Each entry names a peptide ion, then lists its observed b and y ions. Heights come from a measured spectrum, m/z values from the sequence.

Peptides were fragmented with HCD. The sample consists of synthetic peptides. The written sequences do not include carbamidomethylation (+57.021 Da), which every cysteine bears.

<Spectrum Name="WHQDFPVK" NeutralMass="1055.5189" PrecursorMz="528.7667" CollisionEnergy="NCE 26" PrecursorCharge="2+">
<data>
<peak mz="435.727" intensity="100" annotation="y7++"/>
<peak mz="733.388" intensity="75" annotation="y6"/>
<peak mz="324.146" intensity="68" annotation="b2"/>
<peak mz="490.302" intensity="35" annotation="y4"/>
<peak mz="147.113" intensity="27" annotation="y1"/>
<peak mz="714.299" intensity="23" annotation="b5"/>
<peak mz="870.447" intensity="21" annotation="y7"/>
<peak mz="343.234" intensity="19" annotation="y3"/>
<peak mz="567.231" intensity="19" annotation="b4"/>
<peak mz="910.421" intensity="16" annotation="b7"/>
<peak mz="406.180" intensity="10" annotation="b6++"/>
<peak mz="605.329" intensity="10" annotation="y5"/>
<peak mz="452.204" intensity="9" annotation="b3"/>
<peak mz="246.181" intensity="4" annotation="y2"/>
<peak mz="811.352" intensity="3" annotation="b6"/>
<peak mz="455.714" intensity="1" annotation="b7++"/>
</data>
</Spectrum>

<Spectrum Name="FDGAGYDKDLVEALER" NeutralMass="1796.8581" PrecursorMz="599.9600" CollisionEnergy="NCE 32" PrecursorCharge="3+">
<data>
<peak mz="617.325" intensity="100" annotation="y5"/>
<peak mz="768.389" intensity="72" annotation="y14++"/>
<peak mz="488.283" intensity="54" annotation="y4"/>
<peak mz="263.103" intensity="48" annotation="b2"/>
<peak mz="716.394" intensity="42" annotation="y6"/>
<peak mz="825.902" intensity="39" annotation="y15++"/>
<peak mz="320.124" intensity="37" annotation="b3"/>
<peak mz="704.359" intensity="34" annotation="y12++"/>
<peak mz="944.505" intensity="34" annotation="y8"/>
<peak mz="175.119" intensity="26" annotation="y1"/>
<peak mz="829.478" intensity="22" annotation="y7"/>
<peak mz="417.246" intensity="19" annotation="y3"/>
<peak mz="304.162" intensity="15" annotation="y2"/>
<peak mz="1082.479" intensity="12" annotation="b10"/>
<peak mz="536.803" intensity="11" annotation="y9++"/>
<peak mz="594.317" intensity="11" annotation="y10++"/>
<peak mz="739.878" intensity="11" annotation="y13++"/>
<peak mz="969.395" intensity="11" annotation="b9"/>
<peak mz="1187.627" intensity="11" annotation="y10"/>
<peak mz="1072.600" intensity="10" annotation="y9"/>
<peak mz="675.849" intensity="8" annotation="y11++"/>
<peak mz="391.161" intensity="3" annotation="b4"/>
<peak mz="485.201" intensity="3" annotation="b9++"/>
<peak mz="209.126" intensity="2" annotation="y3++"/>
<peak mz="726.273" intensity="2" annotation="b7"/>
<peak mz="854.368" intensity="1" annotation="b8"/>
<peak mz="1181.547" intensity="1" annotation="b11"/>
</data>
</Spectrum>

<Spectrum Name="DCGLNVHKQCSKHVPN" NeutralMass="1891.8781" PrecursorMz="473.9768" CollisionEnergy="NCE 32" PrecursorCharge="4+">
<data>
<peak mz="230.114" intensity="100" annotation="y2"/>
<peak mz="133.061" intensity="60" annotation="y1"/>
<peak mz="539.947" intensity="26" annotation="y14+++"/>
<peak mz="276.065" intensity="14" annotation="b2"/>
<peak mz="617.809" intensity="11" annotation="y10++"/>
<peak mz="520.940" intensity="10" annotation="y13+++"/>
<peak mz="724.365" intensity="10" annotation="y12++"/>
<peak mz="681.368" intensity="9" annotation="y6"/>
<peak mz="483.246" intensity="8" annotation="y12+++"/>
<peak mz="549.280" intensity="7" annotation="y9++"/>
<peak mz="667.343" intensity="7" annotation="y11++"/>
<peak mz="329.182" intensity="4" annotation="y3"/>
<peak mz="333.086" intensity="3" annotation="b3"/>
<peak mz="412.208" intensity="3" annotation="y10+++"/>
<peak mz="593.291" intensity="3" annotation="y15+++"/>
<peak mz="421.203" intensity="2" annotation="y7++"/>
<peak mz="587.615" intensity="2" annotation="b15+++"/>
<peak mz="466.241" intensity="1" annotation="y4"/>
<peak mz="809.418" intensity="1" annotation="y14++"/>
</data>
</Spectrum>